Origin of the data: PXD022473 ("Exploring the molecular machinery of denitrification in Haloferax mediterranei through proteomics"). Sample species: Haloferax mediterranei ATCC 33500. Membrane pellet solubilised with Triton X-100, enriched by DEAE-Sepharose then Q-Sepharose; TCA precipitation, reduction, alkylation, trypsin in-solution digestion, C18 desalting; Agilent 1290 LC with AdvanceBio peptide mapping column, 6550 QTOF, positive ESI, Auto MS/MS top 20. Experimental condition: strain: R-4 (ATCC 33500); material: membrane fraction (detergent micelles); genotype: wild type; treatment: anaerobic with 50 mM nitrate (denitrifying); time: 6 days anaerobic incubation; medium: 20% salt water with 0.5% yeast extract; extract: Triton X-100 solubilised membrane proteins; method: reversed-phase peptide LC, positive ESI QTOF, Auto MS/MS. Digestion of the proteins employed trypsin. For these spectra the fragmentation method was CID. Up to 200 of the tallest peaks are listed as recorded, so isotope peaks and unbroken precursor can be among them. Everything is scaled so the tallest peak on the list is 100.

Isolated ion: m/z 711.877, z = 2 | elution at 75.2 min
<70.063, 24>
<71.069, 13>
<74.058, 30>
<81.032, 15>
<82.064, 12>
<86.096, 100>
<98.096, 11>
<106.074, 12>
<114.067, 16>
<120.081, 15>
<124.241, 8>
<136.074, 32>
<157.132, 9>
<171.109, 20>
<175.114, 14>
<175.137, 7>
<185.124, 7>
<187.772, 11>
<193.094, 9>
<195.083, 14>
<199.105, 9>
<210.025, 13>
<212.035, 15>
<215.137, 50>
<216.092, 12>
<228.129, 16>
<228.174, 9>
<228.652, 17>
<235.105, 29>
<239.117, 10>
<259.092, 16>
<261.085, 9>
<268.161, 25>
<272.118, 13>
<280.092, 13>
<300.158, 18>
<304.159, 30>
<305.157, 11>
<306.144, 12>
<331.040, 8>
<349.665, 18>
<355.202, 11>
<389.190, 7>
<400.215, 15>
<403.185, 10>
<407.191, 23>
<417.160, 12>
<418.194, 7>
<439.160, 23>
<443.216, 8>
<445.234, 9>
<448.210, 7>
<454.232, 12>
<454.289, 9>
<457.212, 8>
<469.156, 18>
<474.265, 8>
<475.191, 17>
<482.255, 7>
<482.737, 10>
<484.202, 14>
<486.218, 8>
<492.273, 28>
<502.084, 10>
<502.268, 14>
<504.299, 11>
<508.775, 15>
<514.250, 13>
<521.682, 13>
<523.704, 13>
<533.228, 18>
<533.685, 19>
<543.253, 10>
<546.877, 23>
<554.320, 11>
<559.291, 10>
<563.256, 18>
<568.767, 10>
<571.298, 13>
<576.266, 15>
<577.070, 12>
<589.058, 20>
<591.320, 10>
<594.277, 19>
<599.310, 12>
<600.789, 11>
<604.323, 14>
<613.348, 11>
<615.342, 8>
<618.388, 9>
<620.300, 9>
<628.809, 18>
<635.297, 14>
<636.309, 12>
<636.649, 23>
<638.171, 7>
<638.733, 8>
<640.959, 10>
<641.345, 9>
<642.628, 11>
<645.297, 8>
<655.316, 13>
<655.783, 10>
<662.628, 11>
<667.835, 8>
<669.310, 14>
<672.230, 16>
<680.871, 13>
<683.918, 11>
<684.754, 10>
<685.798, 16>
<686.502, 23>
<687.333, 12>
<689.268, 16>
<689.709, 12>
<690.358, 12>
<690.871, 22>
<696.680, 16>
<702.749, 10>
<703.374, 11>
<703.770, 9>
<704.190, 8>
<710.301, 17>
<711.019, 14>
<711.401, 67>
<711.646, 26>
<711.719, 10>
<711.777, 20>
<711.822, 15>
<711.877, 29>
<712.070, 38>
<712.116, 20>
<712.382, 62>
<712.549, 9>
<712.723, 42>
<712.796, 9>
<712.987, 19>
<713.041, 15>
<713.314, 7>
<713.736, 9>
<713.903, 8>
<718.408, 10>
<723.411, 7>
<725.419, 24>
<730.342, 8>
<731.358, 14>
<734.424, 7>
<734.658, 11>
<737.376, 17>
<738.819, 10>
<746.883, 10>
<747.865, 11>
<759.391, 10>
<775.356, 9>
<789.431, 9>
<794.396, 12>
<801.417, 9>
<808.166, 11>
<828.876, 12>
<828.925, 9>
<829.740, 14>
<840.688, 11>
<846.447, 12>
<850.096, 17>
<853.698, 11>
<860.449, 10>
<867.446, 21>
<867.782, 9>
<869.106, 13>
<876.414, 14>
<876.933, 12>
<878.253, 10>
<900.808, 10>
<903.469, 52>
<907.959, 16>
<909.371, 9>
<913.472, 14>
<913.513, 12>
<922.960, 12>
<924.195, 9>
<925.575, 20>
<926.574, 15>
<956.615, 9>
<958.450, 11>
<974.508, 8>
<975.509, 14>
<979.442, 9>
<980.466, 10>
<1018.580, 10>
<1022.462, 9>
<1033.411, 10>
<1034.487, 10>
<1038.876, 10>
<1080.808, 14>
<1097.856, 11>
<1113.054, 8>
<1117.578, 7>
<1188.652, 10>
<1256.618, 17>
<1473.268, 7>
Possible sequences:
- AYATIGEIC(+57.02)GVLR (secure, 99%)
Modified residues: carbamidomethylation on C9 | Backbone bonds with an ion: 7 of 12 | Protein: Methylmalonyl-CoA mutase (sbm, I3R4K4) | Protein positions: 535-547 | Protein's organism: Haloferax mediterranei | Observed mass: 1421.739 Da
Annotation:
74.058 T immonium
86.096 L/I immonium
136.074 Y immonium
235.105 b2
306.144 b3
407.191 b4
502.268 b5-18
508.775 y9^2
604.323 y5
667.835 y12-17^2
801.417 b8-18
846.447 y7
903.469 y8
979.442 b9